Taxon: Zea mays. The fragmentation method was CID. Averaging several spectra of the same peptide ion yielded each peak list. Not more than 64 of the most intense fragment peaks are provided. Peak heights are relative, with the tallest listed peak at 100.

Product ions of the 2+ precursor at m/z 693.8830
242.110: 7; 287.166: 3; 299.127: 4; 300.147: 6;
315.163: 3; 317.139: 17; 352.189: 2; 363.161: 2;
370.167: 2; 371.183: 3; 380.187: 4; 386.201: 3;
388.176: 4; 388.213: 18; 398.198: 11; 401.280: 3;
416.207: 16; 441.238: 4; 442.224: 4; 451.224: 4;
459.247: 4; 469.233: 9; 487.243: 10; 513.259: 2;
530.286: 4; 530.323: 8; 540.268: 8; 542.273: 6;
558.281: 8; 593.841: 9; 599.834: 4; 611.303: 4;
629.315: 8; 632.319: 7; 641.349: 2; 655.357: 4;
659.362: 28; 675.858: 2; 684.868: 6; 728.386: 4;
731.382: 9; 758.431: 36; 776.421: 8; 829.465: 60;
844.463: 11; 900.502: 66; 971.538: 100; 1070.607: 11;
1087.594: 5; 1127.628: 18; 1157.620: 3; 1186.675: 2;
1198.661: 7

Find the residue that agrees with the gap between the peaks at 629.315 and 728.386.
That is a gap of 99.071, so it matches valine (V) (residue mass 99.068).

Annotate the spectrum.
* 401.280 = y3 +LLR
* 530.323 = y4 +E
* 659.362 = y5 +E
* 758.431 = y6 +V
* 829.465 = y7 +A
* 900.502 = y8 +A
* 971.538 = y9 +A
* 1070.607 = y10 +V
* 1127.628 = y11 +G
* 1198.661 = y12 +A
* 599.834 = y12^2
* 317.139 = b4
* 416.207 = b5 +V
* 487.243 = b6 +A
* 558.281 = b7 +A
* 629.315 = b8 +A
* 728.386 = b9 +V
* 641.349 = y5-H2O
* 242.110 = b3-H2O
* 299.127 = b4-H2O
* 398.198 = b5-H2O
* 469.233 = b6-H2O
* 540.268 = b7-H2O
* 611.303 = b8-H2O
* 388.213 = a5
* 459.247 = a6
* 530.286 = a7
* 684.868 = p-H2O^2
* 300.147 = int(AVE)
* 315.163 = int(SAGV)
* 371.183 = int(AAVE)

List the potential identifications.
1. TSAGVAAAVEELLR 99%